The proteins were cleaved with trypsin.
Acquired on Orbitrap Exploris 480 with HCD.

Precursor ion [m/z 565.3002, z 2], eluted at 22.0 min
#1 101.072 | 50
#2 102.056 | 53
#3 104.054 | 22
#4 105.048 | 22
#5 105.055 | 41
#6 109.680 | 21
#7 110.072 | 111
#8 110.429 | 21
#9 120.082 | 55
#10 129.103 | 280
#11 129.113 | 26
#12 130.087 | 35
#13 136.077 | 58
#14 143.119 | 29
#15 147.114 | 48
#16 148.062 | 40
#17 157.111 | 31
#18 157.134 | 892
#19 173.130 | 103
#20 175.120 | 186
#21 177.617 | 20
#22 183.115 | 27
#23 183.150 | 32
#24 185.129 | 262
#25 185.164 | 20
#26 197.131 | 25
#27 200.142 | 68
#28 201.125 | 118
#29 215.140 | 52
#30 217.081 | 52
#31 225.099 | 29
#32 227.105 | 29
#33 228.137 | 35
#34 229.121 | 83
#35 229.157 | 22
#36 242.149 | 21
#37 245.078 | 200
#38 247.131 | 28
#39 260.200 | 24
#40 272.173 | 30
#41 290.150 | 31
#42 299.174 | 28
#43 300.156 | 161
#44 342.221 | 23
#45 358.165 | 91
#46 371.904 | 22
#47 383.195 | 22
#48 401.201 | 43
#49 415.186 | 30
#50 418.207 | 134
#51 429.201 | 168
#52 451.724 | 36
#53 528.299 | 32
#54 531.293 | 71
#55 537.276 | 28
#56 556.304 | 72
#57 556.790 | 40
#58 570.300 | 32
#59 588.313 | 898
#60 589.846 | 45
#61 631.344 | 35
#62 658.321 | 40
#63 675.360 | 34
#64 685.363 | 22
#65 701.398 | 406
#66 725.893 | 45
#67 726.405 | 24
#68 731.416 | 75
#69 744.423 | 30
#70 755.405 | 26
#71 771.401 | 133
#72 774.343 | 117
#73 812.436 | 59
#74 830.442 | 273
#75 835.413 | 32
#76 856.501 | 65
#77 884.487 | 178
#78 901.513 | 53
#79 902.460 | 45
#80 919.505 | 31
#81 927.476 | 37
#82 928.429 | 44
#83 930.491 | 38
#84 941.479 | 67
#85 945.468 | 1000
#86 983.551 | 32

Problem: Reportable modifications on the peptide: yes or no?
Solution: No, none to report.

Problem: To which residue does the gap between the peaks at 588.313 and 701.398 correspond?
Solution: The gap is 113.085, which matches leucine or isoleucine (L/I), residue mass 113.084.

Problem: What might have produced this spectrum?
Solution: AIDELGIQDR
Probability correct: 99%

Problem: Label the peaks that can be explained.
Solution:
175.120	y1+
290.150	y2+
418.207	y3+
531.293	y4+
588.313	y5+
701.398	y6+
830.442	y7+
945.468	y8+
185.129	b2+
300.156	b3+
429.201	b4+
157.111	y1-H2O+
570.300	y5-H2O+
812.436	y7-H2O+
157.134	a2+
556.790	p-NH3++
201.125	internal-ID-CO
217.081	internal-DE-CO
229.121	internal-ID
242.149	internal-IQ
245.078	internal-DE
299.174	internal-GIQ
358.165	internal-IDE
415.186	internal-DELG
101.072	immonium Q
102.056	immonium E
129.113	immonium R